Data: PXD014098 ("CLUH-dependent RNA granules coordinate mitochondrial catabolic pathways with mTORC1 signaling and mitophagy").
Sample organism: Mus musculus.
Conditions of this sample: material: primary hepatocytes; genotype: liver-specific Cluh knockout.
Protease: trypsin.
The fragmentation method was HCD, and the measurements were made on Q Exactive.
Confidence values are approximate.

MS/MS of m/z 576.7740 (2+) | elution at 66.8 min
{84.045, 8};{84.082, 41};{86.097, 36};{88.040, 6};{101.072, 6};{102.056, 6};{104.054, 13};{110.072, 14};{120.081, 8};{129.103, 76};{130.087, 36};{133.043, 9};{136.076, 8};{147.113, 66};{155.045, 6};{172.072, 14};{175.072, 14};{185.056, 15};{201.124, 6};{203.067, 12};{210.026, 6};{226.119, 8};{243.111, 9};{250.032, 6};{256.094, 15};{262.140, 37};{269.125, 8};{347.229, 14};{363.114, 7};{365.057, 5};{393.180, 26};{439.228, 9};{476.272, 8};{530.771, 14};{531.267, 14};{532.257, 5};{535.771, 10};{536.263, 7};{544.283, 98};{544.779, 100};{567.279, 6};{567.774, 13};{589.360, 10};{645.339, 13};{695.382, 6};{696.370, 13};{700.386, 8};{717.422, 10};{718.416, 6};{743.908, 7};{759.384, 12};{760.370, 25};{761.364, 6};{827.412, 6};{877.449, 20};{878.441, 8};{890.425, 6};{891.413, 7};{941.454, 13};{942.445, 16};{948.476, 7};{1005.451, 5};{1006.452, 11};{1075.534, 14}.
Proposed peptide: M(ox)RDILN(deam)MDK
Confidence: very high
Modifications: oxidation on M1 and deamidation on N6
Chemical formula: C46H81N13O17S2
Calculated monoisotopic mass: 1151.5315 Da
Cleavages seen: 5 of 8
Order not shown by the fragments: M1-I4
Assignments: 84.08 is Imm-K-NH3, 86.10 is Imm-L/I, 88.04 is Imm-D, 104.05 is Imm-M, 129.10 is y1-H2O, 130.09 is y1-NH3, 147.11 is y1, 262.14 is y2, 393.18 is y3, 532.26 is b4, 544.78 is precursor-CH4SO 2+, 567.77 is precursor-H2O 2+, 645.34 is b5, 696.37 is b6-CH4SO, 760.37 is b6, 827.41 is b7-CH4SO, 891.41 is b7, 1006.45 is b8